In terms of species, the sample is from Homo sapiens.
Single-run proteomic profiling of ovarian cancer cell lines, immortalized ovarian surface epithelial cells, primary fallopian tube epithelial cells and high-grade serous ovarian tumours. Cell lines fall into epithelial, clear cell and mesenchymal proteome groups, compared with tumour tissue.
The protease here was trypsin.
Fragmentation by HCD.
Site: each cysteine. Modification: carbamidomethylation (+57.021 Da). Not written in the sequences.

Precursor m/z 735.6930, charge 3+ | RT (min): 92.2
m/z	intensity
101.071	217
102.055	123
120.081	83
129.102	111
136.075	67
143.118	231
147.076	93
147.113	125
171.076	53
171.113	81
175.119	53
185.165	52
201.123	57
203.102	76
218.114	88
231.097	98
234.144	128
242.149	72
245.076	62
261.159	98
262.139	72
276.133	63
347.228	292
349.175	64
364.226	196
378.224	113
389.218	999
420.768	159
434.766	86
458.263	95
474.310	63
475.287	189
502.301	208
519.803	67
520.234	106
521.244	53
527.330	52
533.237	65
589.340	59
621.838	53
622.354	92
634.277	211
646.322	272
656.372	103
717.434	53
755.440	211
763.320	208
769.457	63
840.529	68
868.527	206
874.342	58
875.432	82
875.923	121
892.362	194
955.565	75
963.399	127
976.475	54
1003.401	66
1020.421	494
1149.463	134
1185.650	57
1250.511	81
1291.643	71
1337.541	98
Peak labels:
y(1) 147.113
y(2) 262.139
y(3) 349.175
y(5) 520.234
y(6) 634.277
y(7) 763.320
y(8) 892.362
y(9) 963.399
y(10) 1020.421
y(11) 1149.463
y(12) 1250.511
y(13) 1337.541
b(4) 527.330
b(5) 656.372
b(6) 755.440
b(6)++ 378.224
b(7) 868.527
b(7)++ 434.766
b(10) 1185.650
b(11)++ 621.838
y(1)-H2O 129.102
y(10)-NH3 1003.401
b(9)-H2O++ 519.803
a(7) 840.529
imm E 102.055
Shortlist:
- RKLEEVLSTEGAEENGNSDK, probability 0.99
Explained intensity: 39%; Cleavages seen: 15 of 19; From protein: Protein phosphatase 1G (PPM1G, O15355); Organism: Homo sapiens; Measured neutral mass: 2204.057 Da